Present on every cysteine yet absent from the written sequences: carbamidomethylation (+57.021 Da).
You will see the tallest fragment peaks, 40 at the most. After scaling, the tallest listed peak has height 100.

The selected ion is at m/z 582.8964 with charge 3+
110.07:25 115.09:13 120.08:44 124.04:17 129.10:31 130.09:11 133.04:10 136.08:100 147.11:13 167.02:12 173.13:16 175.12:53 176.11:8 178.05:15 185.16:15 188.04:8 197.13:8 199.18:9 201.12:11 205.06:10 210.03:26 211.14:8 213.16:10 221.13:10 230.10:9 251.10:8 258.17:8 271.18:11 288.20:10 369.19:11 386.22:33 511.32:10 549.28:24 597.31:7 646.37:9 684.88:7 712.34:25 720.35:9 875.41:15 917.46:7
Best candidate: GM[Oxidation]YSCPCYYYPNR (confident, 99%)
Calculated monoisotopic mass: 1745.6636 Da
Error: +2.1 ppm
Matched intensity: 41%
Backbone bonds with an ion: 6 of 12
Protein: Dynein axonemal heavy chain 2 (DNAH2, Q9P225)
Species: Homo sapiens
Observed mass: 1745.667 Da
Fragment annotation:
  133.04 imm. C(cam)
  136.08 imm. Y
  175.12 y1
  205.06 b2
  369.19 y3-NH3
  386.22 y3
  549.28 y4
  712.34 y5
  875.41 y6

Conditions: The sample was sourced from Homo sapiens. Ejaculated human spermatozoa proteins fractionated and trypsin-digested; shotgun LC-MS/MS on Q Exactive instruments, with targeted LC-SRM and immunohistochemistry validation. Sample details: material: ejaculated spermatozoa. The proteins had been digested by trypsin. Fragment ions were generated by HCD.